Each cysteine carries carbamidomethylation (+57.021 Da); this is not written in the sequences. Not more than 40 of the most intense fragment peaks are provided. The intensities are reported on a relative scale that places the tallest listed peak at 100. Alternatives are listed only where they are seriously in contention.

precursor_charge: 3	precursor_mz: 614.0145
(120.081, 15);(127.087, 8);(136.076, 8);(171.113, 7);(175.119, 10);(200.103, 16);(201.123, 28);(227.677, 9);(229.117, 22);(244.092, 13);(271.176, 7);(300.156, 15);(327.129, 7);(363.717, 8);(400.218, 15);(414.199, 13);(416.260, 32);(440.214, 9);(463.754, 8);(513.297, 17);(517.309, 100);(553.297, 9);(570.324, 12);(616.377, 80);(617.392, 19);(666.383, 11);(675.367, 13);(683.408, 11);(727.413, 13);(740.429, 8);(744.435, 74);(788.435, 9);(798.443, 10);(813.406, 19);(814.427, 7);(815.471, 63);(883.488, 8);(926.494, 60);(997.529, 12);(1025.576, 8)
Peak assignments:
  175.12 y1 +R
  416.26 y4 +GAL
  517.31 y5 +T
  616.38 y6 +V
  744.44 y7 +Q
  815.47 y8 +A
  229.12 b2 +LD
  400.22 b3 +K[+43.0058]
  570.32 b5 +LG
  683.41 b6 +L
  740.43 b7 +G
  926.49 b9 +AD
  463.75 b9++
  271.18 y2-NH3
  727.41 y7-NH3
  363.72 y7-H2O++
  798.44 y8-NH3
  553.30 b5-NH3
  666.38 b6-NH3
  201.12 a2
  171.11 internal-LG
  200.10 internal-AQ
  244.09 internal-GAD
  414.20 internal-DVAQ
Peptide candidates:
#1 LDK[+43.0058]LGLGADVAQVTGALR, likely
#2 [+43.0058]-LDKLGLGADVAQVTGALR, long shot
Protein match: Matrix metalloproteinase-9 (MMP9, P14780)
Protein positions: 601-618
Taxon: Homo sapiens

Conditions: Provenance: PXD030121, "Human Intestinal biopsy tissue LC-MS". Sample species: Homo sapiens. Sample details: material: colon biopsy tissue; clinical group: severe ulcerative colitis; treatment: none (no infliximab history). Proteolysis was carried out with trypsin. Spectra were recorded on Orbitrap Exploris 480 using HCD fragmentation.